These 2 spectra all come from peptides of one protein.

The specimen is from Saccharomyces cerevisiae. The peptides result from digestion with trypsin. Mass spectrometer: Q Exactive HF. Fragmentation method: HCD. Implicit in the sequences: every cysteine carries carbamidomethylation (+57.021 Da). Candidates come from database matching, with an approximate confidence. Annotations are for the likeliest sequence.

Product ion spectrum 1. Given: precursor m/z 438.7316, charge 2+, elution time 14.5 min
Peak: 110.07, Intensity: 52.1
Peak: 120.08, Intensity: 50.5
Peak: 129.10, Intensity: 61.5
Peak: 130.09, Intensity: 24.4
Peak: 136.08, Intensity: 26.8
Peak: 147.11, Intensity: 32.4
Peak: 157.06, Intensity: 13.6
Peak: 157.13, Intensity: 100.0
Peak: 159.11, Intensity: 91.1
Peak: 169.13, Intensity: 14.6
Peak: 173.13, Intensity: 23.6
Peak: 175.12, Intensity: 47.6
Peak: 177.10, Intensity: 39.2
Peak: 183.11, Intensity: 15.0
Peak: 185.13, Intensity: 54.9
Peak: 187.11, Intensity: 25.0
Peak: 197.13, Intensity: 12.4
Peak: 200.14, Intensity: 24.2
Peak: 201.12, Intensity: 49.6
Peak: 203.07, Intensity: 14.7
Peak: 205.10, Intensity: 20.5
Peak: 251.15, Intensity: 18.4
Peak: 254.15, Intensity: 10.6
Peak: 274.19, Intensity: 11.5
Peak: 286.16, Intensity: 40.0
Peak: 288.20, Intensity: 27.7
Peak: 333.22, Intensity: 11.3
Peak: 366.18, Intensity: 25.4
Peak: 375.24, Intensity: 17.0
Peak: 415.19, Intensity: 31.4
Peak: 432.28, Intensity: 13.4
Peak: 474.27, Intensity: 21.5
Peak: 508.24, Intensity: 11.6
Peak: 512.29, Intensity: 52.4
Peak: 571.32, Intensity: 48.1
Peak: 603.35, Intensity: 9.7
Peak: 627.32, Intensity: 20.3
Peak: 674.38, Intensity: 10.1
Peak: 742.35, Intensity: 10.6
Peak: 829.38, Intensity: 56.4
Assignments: 175.12 (y1 +R), 288.20 (y2 +L), 474.27 (y4 +GE), 571.32 (y5 +P), 286.16 (y5++), 205.10 (b2 +GF), 177.10 (a2), 120.08 (imm F)
Peptide candidates: {"GFTPGELR": "very strong, 99%"}

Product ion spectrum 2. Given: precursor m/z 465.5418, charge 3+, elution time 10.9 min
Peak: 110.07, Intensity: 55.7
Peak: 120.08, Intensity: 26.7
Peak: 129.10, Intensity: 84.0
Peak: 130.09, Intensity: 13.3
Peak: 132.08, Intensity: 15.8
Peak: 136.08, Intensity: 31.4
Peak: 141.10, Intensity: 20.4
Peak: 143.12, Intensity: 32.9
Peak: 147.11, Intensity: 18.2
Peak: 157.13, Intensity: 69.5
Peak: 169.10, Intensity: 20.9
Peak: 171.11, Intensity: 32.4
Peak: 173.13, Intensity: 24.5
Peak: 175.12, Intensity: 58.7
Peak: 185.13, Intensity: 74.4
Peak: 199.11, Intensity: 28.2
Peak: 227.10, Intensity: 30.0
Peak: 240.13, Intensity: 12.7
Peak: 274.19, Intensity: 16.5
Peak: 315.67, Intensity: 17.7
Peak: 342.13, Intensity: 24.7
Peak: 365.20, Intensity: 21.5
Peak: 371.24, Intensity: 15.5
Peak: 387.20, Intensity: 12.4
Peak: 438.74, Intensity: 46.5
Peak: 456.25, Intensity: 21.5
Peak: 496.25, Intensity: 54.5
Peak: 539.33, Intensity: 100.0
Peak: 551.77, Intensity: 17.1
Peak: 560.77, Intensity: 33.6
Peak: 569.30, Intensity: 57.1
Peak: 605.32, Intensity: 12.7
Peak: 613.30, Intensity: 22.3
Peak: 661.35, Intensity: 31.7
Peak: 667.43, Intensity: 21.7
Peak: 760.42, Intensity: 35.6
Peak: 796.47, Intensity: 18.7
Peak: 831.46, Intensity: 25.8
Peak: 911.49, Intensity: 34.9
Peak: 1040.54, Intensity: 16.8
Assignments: 175.12 (y1 +R), 387.20 (y3 +PD), 315.67 (y5++ +SR), 365.20 (y6++ +V), 438.74 (y7++ +F), 496.25 (y8++ +D), 560.77 (y9++ +E), 613.30 (y5-NH3), 551.77 (y9-H2O++), 120.08 (imm F)
Peptide candidates: {"NCEDFVSRPDR": "very strong, 99%"}

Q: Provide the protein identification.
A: Fatty acid synthase subunit beta (FAS1, P07149).